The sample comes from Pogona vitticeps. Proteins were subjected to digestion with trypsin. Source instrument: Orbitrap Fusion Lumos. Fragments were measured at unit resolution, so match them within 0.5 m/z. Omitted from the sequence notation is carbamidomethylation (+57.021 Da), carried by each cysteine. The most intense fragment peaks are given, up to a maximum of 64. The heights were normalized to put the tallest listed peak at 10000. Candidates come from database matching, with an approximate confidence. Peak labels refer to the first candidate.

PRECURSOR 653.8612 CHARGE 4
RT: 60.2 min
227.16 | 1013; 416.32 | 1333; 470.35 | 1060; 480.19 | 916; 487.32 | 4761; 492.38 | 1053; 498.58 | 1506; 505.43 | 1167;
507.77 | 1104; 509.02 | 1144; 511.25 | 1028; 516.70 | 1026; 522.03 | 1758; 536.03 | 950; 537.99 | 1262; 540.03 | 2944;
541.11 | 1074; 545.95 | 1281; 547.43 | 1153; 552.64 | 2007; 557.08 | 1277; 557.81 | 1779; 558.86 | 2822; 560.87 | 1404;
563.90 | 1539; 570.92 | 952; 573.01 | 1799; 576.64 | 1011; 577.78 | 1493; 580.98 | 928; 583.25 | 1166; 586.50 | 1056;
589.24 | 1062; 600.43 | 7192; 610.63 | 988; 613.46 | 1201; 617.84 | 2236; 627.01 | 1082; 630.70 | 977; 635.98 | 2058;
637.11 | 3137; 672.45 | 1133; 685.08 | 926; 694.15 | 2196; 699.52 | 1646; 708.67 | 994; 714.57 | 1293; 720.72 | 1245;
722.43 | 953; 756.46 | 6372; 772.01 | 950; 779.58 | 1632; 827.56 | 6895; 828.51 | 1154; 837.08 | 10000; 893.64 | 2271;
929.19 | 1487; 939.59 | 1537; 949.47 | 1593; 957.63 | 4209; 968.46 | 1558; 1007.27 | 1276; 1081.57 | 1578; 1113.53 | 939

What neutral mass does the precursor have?
It comes to 2611.416 Da, via (m/z − 1.00728) × 4.

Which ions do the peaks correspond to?
416.32 → y3
600.43 → y5
756.46 → y7
827.56 → y8
586.50 → b5
509.02 → b9 2+
573.01 → b10 2+
694.15 → b12 2+
722.43 → b13 2+
779.58 → b14 2+
837.08 → b15 2+
929.19 → b17 2+
1007.27 → b19 2+
685.08 → b12-H2O 2+
470.35 → b4-NH3 or y4-NH3
487.32 → y4 or b4
699.52 → y6 or b6
957.63 → y18 2+ or b18 2+

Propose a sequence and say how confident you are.
EKTKVIESTQELGNDLAGVIALQR (99%)

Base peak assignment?
Ion b15 2+ is the peak at m/z 837.08: the first 15 residues (EKTKVIESTQELGND), charge 2+.

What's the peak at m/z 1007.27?
Ion b19 2+ is the peak at m/z 1007.27: the first 19 residues (EKTKVIESTQELGNDLAGV), charge 2+.